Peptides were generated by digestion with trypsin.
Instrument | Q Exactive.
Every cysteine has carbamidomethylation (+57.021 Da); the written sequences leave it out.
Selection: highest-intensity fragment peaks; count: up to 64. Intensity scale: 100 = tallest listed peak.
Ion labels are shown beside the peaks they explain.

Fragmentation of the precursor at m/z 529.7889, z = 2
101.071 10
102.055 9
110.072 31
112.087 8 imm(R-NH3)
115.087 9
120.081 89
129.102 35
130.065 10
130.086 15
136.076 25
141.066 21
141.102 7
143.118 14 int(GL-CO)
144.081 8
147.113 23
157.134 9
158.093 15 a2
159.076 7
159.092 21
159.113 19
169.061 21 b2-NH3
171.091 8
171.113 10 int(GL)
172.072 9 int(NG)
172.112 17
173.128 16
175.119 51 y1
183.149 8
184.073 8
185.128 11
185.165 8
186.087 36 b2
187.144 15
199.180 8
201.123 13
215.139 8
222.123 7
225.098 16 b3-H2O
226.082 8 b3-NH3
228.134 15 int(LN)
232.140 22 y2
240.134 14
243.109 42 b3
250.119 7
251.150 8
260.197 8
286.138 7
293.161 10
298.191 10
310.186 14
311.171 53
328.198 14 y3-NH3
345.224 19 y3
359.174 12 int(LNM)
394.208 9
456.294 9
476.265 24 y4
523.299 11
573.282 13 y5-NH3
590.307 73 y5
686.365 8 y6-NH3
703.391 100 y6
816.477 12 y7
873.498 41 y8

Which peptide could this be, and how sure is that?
{"ANGLLNMLGR": "90%"}

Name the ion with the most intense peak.
The peak at m/z 703.391 is y6: the last 6 residues (LNMLGR), charge 1+.

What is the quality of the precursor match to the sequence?
Calculated m/z: 529.7924; error: -6.6 ppm.

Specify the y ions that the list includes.
y1, y2, y3, y4, y5, y6, y7 and y8.

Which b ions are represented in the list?
b2 and b3.